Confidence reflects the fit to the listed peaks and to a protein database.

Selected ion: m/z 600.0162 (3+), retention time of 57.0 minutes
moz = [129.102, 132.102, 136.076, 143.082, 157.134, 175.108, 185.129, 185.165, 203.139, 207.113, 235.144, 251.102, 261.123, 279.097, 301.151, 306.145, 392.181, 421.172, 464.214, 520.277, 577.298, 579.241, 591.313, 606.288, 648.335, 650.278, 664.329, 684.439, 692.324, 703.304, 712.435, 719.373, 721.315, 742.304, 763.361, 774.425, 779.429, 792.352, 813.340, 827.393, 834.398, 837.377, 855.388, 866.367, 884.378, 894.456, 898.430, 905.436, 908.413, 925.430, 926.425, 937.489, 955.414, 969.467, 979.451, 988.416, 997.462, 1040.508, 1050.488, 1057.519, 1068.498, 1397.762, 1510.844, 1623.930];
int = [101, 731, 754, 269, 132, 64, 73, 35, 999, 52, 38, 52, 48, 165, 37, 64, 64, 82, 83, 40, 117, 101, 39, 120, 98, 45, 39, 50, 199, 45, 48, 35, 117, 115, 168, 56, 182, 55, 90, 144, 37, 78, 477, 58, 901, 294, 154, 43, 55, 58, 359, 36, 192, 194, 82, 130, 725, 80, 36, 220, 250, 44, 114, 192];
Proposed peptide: DKKNIILEEGKEILVG
Conf.: highly likely
Chemical formula: C80H140N20O26 | Theoretical neutral mass: 1797.0248 Da | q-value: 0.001 | Source protein: Cofilin-1 (CFL1, P23528) | Protein's organism: Homo sapiens
Ions assigned: 175.108: y(2), 684.439: a(6), 712.435: b(6), 1397.762: b(12), 1510.844: b(13), 1623.930: b(14)

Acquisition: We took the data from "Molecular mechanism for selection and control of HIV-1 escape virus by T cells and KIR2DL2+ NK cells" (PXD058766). The study covers Homo sapiens and Human immunodeficiency virus 1. Sample conditions: strain: CD4.221-C*12:02; material: B lymphoblastoid cells; treatment: HIV-1 NL4-3 PolV472A infection; genotype: virus Pol V472A mutant; time: 3 days post infection; extract: HLA class I peptides (W6/32 immunoprecipitation); fraction: odd fraction pool. Take into account that no protease digestion was applied to these peptides. Instrument: Q Exactive HF.